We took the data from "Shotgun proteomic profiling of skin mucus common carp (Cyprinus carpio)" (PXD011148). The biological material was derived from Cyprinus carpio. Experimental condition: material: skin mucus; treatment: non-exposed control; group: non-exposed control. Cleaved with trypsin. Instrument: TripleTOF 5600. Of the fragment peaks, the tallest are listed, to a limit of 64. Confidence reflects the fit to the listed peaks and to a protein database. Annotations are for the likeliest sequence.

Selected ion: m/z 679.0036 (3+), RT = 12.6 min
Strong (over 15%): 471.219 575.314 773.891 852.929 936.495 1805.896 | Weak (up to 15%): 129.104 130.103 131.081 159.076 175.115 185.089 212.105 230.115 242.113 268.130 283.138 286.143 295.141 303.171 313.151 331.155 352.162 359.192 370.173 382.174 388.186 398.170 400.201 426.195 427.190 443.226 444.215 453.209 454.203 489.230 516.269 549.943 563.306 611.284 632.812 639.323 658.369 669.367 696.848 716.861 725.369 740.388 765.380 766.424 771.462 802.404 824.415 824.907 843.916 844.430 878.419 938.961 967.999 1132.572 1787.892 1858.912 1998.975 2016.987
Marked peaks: 773.891 y13²⁺, 802.404 y14²⁺, 852.929 y15²⁺, 1805.896 y16, 230.115 b2, 489.230 b5, 765.380 y13-NH3²⁺, 843.916 y15-H2O²⁺, 1787.892 y16-H2O, 212.105 b2-H2O, 313.151 b3-H2O, 471.219 b5-H2O, 131.081 internal-TG-CO, 159.076 internal-TG, 388.186 internal-QTTG
Rank 1: TQTTGSVTFTLNC(cam)IQHAR
Probability: 0.60